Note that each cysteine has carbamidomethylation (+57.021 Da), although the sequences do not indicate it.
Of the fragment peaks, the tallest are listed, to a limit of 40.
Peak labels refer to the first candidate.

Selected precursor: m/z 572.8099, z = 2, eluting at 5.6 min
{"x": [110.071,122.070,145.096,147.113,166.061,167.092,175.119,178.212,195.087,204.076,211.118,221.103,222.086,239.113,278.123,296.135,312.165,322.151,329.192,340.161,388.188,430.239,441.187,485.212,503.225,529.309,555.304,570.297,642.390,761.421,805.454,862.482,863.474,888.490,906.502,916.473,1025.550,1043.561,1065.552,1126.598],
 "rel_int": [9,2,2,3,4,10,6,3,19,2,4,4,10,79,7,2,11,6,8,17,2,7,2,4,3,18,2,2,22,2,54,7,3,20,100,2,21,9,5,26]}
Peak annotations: 175.119: y1 +R; 329.192: y3 +PG; 430.239: y4 +T; 529.309: y5 +V; 642.390: y6 +I; 805.454: y7 +Y; 906.502: y8 +T; 1043.561: y9 +H; 239.113: b2 +TH; 340.161: b3 +T; 503.225: b4 +Y; 888.490: y8-H2O; 1025.550: y9-H2O; 221.103: b2-H2O; 322.151: b3-H2O; 485.212: b4-H2O; 211.118: a2; 312.165: a3; 110.071: Imm-H
Peptide: THTYIVTPGR - 0.99
Calculated monoisotopic mass: 1143.6037 Da; Bond coverage: 8 of 9; Order not fixed by the main ion series: P8-G9

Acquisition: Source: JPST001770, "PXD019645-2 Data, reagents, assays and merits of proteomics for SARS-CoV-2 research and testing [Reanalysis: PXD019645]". Protein digestion was performed with trypsin. Note that the instrument was Orbitrap Fusion Lumos.